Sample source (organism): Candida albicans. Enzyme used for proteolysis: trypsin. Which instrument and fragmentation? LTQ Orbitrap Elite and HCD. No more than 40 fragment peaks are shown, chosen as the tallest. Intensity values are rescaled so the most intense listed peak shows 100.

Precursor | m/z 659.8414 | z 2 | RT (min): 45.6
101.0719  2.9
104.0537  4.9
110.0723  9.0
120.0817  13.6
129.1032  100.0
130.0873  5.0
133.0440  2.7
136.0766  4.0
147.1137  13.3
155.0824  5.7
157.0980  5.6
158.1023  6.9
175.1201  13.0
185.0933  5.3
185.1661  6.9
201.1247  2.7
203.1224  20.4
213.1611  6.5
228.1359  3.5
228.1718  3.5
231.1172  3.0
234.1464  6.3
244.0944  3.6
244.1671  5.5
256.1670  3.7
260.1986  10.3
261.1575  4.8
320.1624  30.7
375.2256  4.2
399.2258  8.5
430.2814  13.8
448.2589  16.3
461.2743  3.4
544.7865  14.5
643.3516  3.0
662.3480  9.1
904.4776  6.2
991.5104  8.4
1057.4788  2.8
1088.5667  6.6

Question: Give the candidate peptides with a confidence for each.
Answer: MVPSNESIQVSK (prob. 0.99)

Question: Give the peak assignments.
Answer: 101.07 is immonium Q | 104.05 is immonium M | 129.10 is y1-H2O | 130.09 is y1-NH3 | 147.11 is y1 | 203.12 is a2 | 231.12 is b2 | 234.15 is y2 | 461.27 is y4 | 544.79 is y10++ | 904.48 is y8 | 991.51 is y9 | 1088.57 is y10